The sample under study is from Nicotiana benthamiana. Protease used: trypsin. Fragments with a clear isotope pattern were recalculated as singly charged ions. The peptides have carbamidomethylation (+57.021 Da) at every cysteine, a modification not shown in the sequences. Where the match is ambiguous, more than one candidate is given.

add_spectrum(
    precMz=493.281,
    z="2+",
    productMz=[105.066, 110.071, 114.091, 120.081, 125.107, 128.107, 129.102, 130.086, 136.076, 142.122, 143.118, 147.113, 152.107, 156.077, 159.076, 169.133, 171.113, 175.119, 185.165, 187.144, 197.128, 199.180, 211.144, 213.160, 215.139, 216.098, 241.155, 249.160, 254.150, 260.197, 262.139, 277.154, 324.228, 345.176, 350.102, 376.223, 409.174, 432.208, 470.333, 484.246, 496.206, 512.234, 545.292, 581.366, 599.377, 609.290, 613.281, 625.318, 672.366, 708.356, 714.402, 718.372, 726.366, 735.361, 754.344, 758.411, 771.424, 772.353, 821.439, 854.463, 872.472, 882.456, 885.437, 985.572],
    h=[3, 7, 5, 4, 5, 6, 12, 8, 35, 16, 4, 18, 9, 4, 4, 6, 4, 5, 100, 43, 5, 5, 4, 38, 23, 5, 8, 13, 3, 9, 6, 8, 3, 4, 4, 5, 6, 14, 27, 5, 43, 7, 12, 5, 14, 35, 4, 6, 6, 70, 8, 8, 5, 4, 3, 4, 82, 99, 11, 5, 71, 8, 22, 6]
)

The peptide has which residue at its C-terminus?
Lysine, i.e. K.

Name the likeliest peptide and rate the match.
* LTGDEPLIK: 99%

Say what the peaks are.
m/z 129.102: y1-H2O
m/z 130.086: y1-NH3
m/z 147.113: y1
m/z 187.144: a2
m/z 197.128: b2-H2O
m/z 215.139: b2
m/z 254.150: b3-H2O
m/z 260.197: y2
m/z 324.228: PLI internal
m/z 470.333: y4
m/z 581.366: y5-H2O
m/z 599.377: y5
m/z 613.281: b6
m/z 708.356: b7-H2O
m/z 714.402: y6
m/z 726.366: b7
m/z 771.424: y7
m/z 821.439: b8-H2O
m/z 854.463: y8-H2O
m/z 872.472: y8

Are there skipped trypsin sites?
No missed sites.

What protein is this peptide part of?
DNA (cytosine-5-)-methyltransferase (LOC104233873, A0A1U7X0F9, Nicotiana sylvestris), residues 736 to 744; it is shared, with other genes numbering 2.